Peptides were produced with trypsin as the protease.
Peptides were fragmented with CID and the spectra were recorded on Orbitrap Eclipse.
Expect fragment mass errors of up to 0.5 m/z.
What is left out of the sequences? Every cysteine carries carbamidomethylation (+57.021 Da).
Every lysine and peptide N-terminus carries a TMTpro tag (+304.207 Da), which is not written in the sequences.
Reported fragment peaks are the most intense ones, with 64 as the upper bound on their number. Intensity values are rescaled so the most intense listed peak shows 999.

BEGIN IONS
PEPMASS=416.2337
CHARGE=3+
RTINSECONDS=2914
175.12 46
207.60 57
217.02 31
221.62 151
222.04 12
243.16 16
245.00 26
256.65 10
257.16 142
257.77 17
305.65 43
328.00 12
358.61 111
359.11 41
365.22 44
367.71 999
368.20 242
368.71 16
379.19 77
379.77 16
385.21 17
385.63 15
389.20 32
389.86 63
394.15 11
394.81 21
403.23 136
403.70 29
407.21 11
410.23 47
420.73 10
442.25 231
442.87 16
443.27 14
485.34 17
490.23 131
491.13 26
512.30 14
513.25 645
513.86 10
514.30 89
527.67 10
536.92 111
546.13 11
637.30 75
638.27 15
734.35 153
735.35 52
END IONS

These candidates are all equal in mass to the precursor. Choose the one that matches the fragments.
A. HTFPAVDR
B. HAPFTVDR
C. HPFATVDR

Option B.

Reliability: 99%
What each peak is: y1 (175.12); b1 2+ (221.62); b2 2+ (257.16); b3 2+ (305.65); y6 2+ (367.71); b4 2+ (379.19); y3 (389.20); y7 2+ (403.23); parent-H2O 3+ (410.23); b1 (442.25); y4 (490.23); y4 isotope (491.13); b2 (513.25); b7 2+ (536.92); y5 (637.30); y5 isotope (638.27); y6 (734.35); y6 isotope (735.35)